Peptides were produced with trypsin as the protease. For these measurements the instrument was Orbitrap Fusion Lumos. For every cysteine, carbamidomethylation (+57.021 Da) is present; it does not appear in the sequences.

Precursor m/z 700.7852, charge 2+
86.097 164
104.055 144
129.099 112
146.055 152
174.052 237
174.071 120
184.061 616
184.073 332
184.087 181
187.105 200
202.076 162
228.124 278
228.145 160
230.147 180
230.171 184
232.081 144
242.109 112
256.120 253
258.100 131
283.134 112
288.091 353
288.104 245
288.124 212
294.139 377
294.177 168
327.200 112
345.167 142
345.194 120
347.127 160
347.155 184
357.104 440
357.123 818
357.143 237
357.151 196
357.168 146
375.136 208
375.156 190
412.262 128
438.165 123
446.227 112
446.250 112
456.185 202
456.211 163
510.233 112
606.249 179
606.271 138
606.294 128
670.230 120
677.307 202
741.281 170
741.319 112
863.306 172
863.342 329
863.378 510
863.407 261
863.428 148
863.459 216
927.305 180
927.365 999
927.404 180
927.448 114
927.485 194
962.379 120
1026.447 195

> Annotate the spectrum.
104.055,imm(M)
174.052,b1
288.104,b2
294.139,y2
347.127,a3
357.123,b3-H2O
375.136,b3
446.227,y4-CH4SO
456.185,b4-H2O
510.233,y4
670.230,y5
677.307,y6-CH4SO
741.281,y6
927.365,y8
1026.447,y9

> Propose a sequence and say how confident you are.
  [Acetyl]-MNSVGEACTDM[Oxidation]K: 99%